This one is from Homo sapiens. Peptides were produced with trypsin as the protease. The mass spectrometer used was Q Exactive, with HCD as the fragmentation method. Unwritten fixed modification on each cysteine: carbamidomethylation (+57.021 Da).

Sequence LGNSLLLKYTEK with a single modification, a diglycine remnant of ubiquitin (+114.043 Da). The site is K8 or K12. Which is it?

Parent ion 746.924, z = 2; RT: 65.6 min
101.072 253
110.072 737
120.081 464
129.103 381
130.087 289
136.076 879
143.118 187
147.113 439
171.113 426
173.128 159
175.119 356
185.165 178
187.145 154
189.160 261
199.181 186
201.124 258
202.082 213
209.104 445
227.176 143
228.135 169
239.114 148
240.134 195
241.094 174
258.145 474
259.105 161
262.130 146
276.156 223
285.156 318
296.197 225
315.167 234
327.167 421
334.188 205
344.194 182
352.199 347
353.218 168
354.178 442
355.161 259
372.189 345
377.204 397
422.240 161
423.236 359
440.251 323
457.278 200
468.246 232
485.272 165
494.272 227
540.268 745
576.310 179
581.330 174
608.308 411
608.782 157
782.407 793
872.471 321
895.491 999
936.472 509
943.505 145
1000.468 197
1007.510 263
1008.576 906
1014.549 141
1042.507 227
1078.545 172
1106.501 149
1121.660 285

y1 at 147.113, y3 at 377.204 and y4 at 540.268: consistent with K8, not with K12. Modification site K8, peptide LGNSLLLK(gg)YTEK.

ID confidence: firm, 99%
Annotation:
895.491	y6
1008.576	y7
136.076	imm Y
782.407	y5
540.268	y4
258.145	y2-H2O
354.178	b4-H2O
147.113	y1
171.113	b2
377.204	y3
129.103	y1-H2O
372.189	b4
285.156	b3
130.087	y1-NH3
1121.660	y8
355.161	b4-NH3
201.124	int SL
315.167	int NSL
468.246	b5-NH3
276.156	y2
202.082	int NS
457.278	a5
143.118	a2
199.181	int LL-CO
344.194	a4
581.330	b6-NH3
241.094	int GNS-H2O
485.272	b5
259.105	int GNS
173.128	int SL-CO
227.176	int LL